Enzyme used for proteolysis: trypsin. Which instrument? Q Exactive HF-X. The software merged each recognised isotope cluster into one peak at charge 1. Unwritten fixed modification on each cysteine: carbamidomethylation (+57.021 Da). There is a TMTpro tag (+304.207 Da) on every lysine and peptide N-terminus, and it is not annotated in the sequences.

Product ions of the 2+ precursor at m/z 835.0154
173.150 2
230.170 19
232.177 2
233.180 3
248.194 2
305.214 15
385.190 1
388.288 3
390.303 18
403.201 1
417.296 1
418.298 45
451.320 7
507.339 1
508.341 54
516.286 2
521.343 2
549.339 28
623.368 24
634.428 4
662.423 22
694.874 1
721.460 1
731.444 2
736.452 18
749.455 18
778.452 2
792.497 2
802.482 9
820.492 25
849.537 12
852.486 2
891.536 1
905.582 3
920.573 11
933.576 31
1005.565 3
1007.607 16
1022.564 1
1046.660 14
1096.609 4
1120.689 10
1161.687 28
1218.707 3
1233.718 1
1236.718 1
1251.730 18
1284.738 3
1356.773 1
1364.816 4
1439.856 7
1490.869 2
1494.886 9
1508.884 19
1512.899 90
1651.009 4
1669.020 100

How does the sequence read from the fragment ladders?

At charge 2+, a precursor m/z of 835.0154 gives a neutral mass of 1668.016 Da.

y series read C-terminus first; origin at water plus a proton (19.018):
y1 451.320: +432.302 = K(+304.21)
y2 508.341: +57.021 = G
y3 623.368: +115.027 = D
y4 736.452: +113.084 = L/I
y5 849.537: +113.085 = L/I
y6 920.573: +71.036 = A
y7 1007.607: +87.034 = S
y8 1120.689: +113.082 = L/I
y9 1251.730: +131.041 = M
From the end of the y ladder to the whole peptide (MH+): 417.29 = L/I with the terminal +304.21

We read the b series from the N-terminus, starting from a proton (1.007):
b1 418.298: +417.291 = L/I with the terminal +304.21
b2 549.339: +131.041 = M
b3 662.423: +113.084 = L/I
b4 749.455: +87.032 = S
b5 820.492: +71.037 = A
b6 933.576: +113.084 = L/I
b7 1046.660: +113.084 = L/I
b8 1161.687: +115.027 = D
b9 1218.707: +57.020 = G
Remaining mass between the last b ion and MH+ - H2O: 432.31 = K(+304.21)

Answer: the peptide is IMLSALIDGK, with calculated mass 1668.014 Da. The ladders do not distinguish L from I.

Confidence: 0.99
Annotation: y_1 (451.320) | y_2 (508.341) | y_3 (623.368) | y_4 (736.452) | y_5 (849.537) | y_6 (920.573) | y_7 (1007.607) | y_8 (1120.689) | y_9 (1251.730) | b_1 (418.298) | b_2 (549.339) | b_3 (662.423) | b_4 (749.455) | b_5 (820.492) | b_6 (933.576) | b_7 (1046.660) | b_8 (1161.687) | b_9 (1218.707) | y_9-18 (1233.718) | b_4-18 (731.444) | b_5-18 (802.482) | a_1 (390.303) | a_2 (521.343) | a_3 (634.428) | a_4 (721.460) | a_5 (792.497) | a_6 (905.582) | precursor (1669.020) | int MLSA (403.201) | whole tag (305.214)